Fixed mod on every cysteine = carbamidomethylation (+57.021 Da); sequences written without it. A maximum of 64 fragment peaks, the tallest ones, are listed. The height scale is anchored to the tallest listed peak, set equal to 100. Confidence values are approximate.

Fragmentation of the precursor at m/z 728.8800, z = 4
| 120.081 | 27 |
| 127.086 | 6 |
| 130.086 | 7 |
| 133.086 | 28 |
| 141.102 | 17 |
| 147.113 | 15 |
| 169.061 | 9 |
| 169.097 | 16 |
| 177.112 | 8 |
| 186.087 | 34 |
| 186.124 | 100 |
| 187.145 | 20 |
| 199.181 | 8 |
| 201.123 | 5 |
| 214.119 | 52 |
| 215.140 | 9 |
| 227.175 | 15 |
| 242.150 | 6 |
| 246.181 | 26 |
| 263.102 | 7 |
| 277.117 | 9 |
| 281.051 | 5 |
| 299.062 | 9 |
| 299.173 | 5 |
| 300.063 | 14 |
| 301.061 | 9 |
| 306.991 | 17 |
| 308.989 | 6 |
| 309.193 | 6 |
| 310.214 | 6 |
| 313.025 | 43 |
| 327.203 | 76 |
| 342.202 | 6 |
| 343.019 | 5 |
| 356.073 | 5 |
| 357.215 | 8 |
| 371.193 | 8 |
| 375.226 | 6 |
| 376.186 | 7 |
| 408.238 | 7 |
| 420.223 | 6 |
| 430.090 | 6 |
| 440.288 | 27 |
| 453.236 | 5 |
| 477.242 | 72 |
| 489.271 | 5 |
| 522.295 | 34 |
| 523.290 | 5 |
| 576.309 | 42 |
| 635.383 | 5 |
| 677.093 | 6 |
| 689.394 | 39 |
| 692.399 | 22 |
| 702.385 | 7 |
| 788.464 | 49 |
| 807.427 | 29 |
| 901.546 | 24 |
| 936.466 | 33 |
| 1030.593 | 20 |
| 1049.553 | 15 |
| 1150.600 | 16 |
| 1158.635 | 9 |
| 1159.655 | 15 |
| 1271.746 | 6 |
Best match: NVLIFDLGGGTFDVSILTIEDGIFEVK picked at isotope +1
How sure: probable
Runners-up: nothing close
PTMs: none
Elemental formula: C135H211N29O42
Calculated mass: 2910.5266 Da
Neutral mass: 2911.491 Da (M+1 peak)
Order not shown by the fragments: N1-V2, F5-D6, L7-L17
Ion assignments: 186.124 is a2 | 327.203 is b3 | 214.119 is b2 | 522.295 is y4 | 936.466 is y8 | 807.427 is y7 | 440.288 is b4 | 120.081 is Imm-F | 246.181 is y2 | 692.399 is y6 | 187.145 is int(LT-CO) | 1150.600 is y10 | 227.175 is int(LI) | 147.113 is y1 | 1049.553 is y9 | 277.117 is int(FE) | 215.140 is int(LT) | 199.181 is int(LI-CO) | 357.215 is y3-H2O | 130.086 is y1-NH3 | 702.385 is b6 | 376.186 is int(IFD) | 263.102 is int(FD) | 309.193 is b3-H2O | 375.226 is y3 | 635.383 is y5 | 201.123 is int(SI) | 489.271 is int(LIFD)

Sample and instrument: Material from Homo sapiens was analysed. The proteins underwent trypsin digestion. Precursors were fragmented using HCD.